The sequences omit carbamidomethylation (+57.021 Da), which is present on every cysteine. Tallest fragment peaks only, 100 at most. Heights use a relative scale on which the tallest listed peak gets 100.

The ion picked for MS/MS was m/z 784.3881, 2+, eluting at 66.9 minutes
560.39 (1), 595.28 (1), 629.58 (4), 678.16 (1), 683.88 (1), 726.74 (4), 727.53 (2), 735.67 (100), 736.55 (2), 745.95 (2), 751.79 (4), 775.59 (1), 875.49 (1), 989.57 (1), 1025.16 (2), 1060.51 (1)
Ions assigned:
560.39	y4+
629.58	y11-H3PO4++
735.67	p-H3PO4++
Leading candidate: VLS(ph)KANSEVAQWR [near certain]
Molecular formula: C65H107N20O23P
Precursor mass error: +3.9 ppm
Explained intensity: 82%
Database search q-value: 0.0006
Measured neutral mass: 1566.762 Da

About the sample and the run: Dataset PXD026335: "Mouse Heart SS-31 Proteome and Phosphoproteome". Sample species: Mus musculus. Experimental condition: material: heart; extract: phosphopeptide enrichment (Fe-IMAC); method: LTQ Orbitrap Velos, CID ion trap MS/MS. Digest: trypsin. Fragmentation mode: CID. MS2 resolution: low (0.5 m/z tolerance).